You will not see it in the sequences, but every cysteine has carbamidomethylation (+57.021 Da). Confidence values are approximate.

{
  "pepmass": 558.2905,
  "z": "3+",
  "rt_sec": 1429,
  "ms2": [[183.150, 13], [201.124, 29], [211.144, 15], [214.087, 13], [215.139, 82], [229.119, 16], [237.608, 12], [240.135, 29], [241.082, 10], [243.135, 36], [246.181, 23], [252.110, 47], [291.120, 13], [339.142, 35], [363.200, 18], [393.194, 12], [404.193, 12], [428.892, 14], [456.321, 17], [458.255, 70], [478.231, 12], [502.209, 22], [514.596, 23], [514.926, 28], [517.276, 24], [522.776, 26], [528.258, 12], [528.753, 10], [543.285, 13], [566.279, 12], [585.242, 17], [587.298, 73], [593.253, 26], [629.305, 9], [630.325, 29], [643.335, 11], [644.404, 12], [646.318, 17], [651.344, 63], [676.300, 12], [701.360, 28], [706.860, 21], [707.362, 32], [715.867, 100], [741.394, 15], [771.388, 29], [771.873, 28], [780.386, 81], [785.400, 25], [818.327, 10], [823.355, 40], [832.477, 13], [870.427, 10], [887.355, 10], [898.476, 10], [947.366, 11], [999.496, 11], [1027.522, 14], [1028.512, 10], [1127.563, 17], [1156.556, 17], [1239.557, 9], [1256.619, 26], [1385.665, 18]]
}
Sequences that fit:
1. LQ[+0.9840]EKEELRELNDR	almost certain
Mods: deamidation on Q2
Formula: C69H117N21O27
Explained intensity: 49%
Measured neutral mass: 1671.850 Da
Residues the ladder does not order: L7-R8, N11-R13
Fragment annotation:
* 404.19 = y3
* 517.28 = y4
* 646.32 = y5
* 458.26 = y7++
* 522.78 = y8++
* 587.30 = y9++
* 651.34 = y10++
* 715.87 = y11++
* 780.39 = y12++
* 243.14 = b2
* 785.40 = y6-NH3
* 393.19 = y6-NH3++
* 898.48 = y7-NH3
* 1156.56 = y9-NH3
* 706.86 = y11-H2O++
* 707.36 = y11-NH3++
* 771.39 = y12-H2O++
* 771.87 = y12-NH3++
* 215.14 = a2

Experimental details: Proteins were digested with trypsin. The instrument in this experiment was Q Exactive; ions were fragmented by HCD.